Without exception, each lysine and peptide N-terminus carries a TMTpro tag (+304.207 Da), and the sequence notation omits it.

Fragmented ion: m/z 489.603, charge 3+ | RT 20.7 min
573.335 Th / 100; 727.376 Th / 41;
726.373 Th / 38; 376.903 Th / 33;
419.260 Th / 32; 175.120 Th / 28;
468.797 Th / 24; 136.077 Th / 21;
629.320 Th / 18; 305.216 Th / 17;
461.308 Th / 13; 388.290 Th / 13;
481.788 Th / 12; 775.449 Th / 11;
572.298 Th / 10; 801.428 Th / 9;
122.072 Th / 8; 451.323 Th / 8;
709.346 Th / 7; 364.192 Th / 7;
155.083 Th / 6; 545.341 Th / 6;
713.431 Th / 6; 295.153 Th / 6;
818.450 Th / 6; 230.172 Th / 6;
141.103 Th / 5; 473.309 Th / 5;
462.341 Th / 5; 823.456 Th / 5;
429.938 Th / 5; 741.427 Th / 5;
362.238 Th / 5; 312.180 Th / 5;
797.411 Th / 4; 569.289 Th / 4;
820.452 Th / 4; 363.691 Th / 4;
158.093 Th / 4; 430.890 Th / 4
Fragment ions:
175.120 → y1
312.180 → y2
572.298 → y4
629.320 → y5
726.373 → y6
363.691 → y6^2+
797.411 → y7
362.238 → b1
419.260 → b2
573.335 → b4
741.427 → b6
158.093 → y1-17
295.153 → y2-17
709.346 → y6-17
545.341 → a4
713.431 → a6
155.083 → internal-GP
136.077 → imm. Y
305.216 → intact tag
First choice: GGPGPAPGPYHR (very high, 99%)
Modified residues: only the fixed ones
Chemical formula: C60[13C]7H100N18[15N]2O17
Theoretical neutral mass: 1465.7751 Da
Share of listed intensity explained: 59%
Cleavages seen: 9 of 11
Species: Mus musculus
Observed mass: 1465.787 Da

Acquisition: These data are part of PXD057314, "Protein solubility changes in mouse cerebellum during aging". The sample was prepared from Mus musculus. Sample conditions: run type: fraction series; material: cerebellum; fraction: 54. The peptides come from proteins digested with trypsin. Instrument and fragmentation method: Orbitrap Exploris 480, HCD.